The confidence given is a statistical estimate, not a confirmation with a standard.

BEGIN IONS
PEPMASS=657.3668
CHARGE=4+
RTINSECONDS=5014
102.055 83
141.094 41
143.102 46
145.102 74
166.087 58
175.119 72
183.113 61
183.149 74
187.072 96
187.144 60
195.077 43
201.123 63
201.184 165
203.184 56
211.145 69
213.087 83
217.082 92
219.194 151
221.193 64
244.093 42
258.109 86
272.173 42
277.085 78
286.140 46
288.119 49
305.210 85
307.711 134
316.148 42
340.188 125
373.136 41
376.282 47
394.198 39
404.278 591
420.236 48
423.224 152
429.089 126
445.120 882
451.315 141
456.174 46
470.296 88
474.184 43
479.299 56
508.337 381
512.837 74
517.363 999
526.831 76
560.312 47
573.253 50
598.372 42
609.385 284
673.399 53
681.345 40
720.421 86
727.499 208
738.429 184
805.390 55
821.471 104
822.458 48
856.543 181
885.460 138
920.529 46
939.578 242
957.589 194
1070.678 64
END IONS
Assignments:
ion	m/z
b2	517.36
b1	404.28
y2	508.34
y3	609.39
b6-H2O	939.58
b4	727.50
b6	957.59
y4	738.43
b5	856.54
y1	451.32
y5	885.46
int PLE	340.19
y5-CH4SO	821.47
int DA	187.07
int TD	217.08
y4-H2O	720.42
int AGE	258.11
whole tag	305.21
immonium E	102.06
int M(ox)E	277.09
int LP-CO	183.15
int LP	211.15
b7	1070.68
int VT	201.12
int VT-H2O	183.11
int TDA	288.12
a1	376.28
int GEV	286.14
y6-CH4SO	920.53
int VTD	316.15
int DAG	244.09
int DAGE	373.14
Leading candidate: (itraq8)-VLPLETLVTDAGEVM(ox)ETGK(itraq8) (confidence 99%)
Elemental formula: C101[13C]14H196N26[15N]2O38S | Intensity explained: 62% | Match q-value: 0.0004 | Protein: Stalled ribosome sensor GCN1 (Gcn1, F1LRI5) | Observed mass: 2625.438 Da

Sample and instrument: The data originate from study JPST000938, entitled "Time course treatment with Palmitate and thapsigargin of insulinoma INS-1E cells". Organism of origin: Rattus rattus. Sample details: material: INS-1E insulinoma cells; strain: INS-1E. Proteolytic enzyme: trypsin. Spectra from LTQ Orbitrap Velos, fragmentation method HCD.